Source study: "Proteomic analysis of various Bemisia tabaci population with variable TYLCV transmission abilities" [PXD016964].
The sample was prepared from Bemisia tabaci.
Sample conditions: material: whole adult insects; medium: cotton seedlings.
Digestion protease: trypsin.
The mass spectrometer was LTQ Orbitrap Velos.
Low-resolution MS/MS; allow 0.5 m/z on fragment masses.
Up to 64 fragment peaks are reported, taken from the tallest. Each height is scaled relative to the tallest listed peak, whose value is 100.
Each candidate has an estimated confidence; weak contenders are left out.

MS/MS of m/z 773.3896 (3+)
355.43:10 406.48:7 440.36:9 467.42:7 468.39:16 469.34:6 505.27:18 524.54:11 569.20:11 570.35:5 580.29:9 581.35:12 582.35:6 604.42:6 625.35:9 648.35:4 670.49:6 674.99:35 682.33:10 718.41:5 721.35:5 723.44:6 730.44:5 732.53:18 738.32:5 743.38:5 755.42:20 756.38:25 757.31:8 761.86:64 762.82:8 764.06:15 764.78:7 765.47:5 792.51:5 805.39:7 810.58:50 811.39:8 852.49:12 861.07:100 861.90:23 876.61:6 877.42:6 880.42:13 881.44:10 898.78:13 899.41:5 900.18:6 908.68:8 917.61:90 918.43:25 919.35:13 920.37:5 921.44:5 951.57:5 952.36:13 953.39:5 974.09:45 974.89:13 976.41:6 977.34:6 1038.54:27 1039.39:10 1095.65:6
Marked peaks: {"505.27": "y5", "604.42": "y6 +V", "718.41": "y7 +N", "805.39": "y8 +S", "524.54": "y10^2 +KN", "625.35": "y12^2 +SD", "674.99": "y13^2 +V", "732.53": "y14^2 +D", "810.58": "y16^2 +GV", "861.07": "y17^2 +T", "917.61": "y18^2 +I", "974.09": "y19^2 +I", "1038.54": "y20^2 +E", "1095.65": "y21^2 +N", "756.38": "b7", "908.68": "y18-H2O^2", "580.29": "b5-H2O", "581.35": "b5-NH3", "682.33": "b6-NH3", "738.32": "b7-H2O", "582.35": "b5-NH3 13C"}
Rank 1: QNEIITGVDVSDKNSNVVGSSR
Reliability: 99%
Theoretical neutral mass: 2317.1510 Da
Matched intensity: 53%
Backbone bonds with an ion: 15 of 21
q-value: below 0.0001
Order not fixed by the main ion series: S11-D12, K13-N14, V18-R22